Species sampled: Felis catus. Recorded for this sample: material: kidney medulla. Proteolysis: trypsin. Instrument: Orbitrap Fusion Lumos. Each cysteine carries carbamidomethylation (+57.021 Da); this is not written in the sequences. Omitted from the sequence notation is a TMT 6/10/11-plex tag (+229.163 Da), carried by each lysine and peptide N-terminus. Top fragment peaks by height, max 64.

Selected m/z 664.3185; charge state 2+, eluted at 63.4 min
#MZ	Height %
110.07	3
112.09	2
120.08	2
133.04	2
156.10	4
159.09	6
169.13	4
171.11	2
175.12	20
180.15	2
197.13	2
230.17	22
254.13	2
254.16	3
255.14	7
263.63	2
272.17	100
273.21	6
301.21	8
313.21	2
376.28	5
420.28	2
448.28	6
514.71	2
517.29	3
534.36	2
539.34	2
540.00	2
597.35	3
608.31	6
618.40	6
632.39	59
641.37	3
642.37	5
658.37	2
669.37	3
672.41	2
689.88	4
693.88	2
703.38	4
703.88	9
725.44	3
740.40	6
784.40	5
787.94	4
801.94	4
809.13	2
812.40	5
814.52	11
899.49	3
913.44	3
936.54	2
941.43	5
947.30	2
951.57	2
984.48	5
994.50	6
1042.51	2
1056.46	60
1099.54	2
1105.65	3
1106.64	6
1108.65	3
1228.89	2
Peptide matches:
#1 AFCGFEDPR (99%)
Elemental formula: C56[13C]4H87N14[15N]O17S | Mass error: -0.4 ppm | Protein's organism: Felis catus | Observed mass: 1326.622 Da | Order taken from the database: G4-F5
Explained peaks: immonium R-NH3 = 112.09, immonium F = 120.08, immonium C(cam) = 133.04, y1 = 175.12, cleaved tag = 230.17, y2-H2O = 254.16, y2-NH3 = 255.14, y2 = 272.17, a1 = 273.21, b1 = 301.21, a2 = 420.28, b2 = 448.28, b3 = 608.31, a5 = 784.40, b5 = 812.40, a6 = 913.44, b6 = 941.43, b7 = 1056.46